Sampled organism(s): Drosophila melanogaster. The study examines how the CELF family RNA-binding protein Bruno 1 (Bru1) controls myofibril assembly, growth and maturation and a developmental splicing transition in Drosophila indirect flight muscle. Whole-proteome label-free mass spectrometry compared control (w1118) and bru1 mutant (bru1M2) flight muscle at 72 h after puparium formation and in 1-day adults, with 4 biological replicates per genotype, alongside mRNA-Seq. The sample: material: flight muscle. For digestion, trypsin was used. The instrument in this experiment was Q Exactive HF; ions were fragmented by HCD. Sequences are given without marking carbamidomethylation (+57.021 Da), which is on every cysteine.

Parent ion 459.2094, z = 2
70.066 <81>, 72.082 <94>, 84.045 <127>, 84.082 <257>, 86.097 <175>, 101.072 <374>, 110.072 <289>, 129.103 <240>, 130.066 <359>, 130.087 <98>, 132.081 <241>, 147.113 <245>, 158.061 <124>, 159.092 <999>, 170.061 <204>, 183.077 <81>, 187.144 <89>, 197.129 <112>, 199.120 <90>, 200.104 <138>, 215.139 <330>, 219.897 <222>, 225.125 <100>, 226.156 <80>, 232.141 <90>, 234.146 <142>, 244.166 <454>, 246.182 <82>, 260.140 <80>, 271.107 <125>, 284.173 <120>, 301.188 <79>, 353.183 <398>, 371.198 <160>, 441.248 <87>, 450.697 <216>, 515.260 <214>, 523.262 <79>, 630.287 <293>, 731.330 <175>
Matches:
- WTDGSSHK - high, 99%
Formula: C39H56N12O14
Calculated monoisotopic mass: 916.4039 Da
Mass error: +0.4 ppm
Share of listed intensity explained: 41%
Cleavages seen: 5 of 7
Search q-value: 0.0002
From protein: Su(P) protein (mPges2, O77287)
Protein's organism: Drosophila melanogaster
Neutral mass: 916.404 Da
Order not shown by the fragments: G4-S6
Matched peaks: 84.082 Imm-K-NH3; 110.072 Imm-H; 129.103 y1-H2O; 130.087 y1-NH3; 147.113 y1; 159.092 Imm-W; 260.140 a2; 284.173 y2; 450.697 precursor-NH3^2+; 515.260 y5; 630.287 y6; 731.330 y7